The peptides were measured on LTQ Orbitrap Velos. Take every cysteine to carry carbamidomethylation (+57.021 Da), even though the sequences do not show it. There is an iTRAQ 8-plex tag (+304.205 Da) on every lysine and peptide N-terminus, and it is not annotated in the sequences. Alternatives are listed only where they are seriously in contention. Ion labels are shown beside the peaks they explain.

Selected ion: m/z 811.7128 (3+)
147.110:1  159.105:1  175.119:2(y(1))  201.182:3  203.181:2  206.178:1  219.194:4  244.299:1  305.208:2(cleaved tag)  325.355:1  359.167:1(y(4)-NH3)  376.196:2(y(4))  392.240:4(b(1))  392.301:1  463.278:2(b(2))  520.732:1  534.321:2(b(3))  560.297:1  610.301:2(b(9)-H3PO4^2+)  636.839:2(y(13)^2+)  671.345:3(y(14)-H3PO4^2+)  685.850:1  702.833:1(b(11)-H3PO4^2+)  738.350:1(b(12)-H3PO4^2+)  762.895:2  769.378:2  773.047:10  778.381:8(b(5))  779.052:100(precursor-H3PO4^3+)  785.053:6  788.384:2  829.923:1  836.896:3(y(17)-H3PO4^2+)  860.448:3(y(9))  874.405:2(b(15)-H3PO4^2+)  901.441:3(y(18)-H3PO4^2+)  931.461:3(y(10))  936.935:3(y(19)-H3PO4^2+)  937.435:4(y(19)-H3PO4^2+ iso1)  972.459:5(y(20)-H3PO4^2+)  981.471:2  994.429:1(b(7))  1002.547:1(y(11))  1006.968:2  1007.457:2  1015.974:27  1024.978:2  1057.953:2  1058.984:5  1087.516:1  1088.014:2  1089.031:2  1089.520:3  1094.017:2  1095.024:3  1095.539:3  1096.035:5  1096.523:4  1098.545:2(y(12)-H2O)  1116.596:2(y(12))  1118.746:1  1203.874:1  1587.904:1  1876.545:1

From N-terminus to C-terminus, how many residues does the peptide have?
Its length is 21 residues.

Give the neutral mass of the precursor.
Taking the proton mass 1.00728 off the m/z and then multiplying by 3 gives 2432.117 Da.

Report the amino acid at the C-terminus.
Arginine, symbol R.

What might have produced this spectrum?
SAAEDSES[Phospho]RNAAGQSLVSGGR
Chance of being right: 85%
Other possibilities: SAAEDS[Phospho]ESRNAAGQSLVSGGR [10%]
Same sequence; the site is what is uncertain.

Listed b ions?
b1, b2, b3, b5 and b7.

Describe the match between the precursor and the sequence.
-2.9 ppm, based on a calculated m/z of 811.7151.

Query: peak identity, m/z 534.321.
The peak at m/z 534.321 comes from b(3), that is, the first 3 residues (SAA), charge 1+.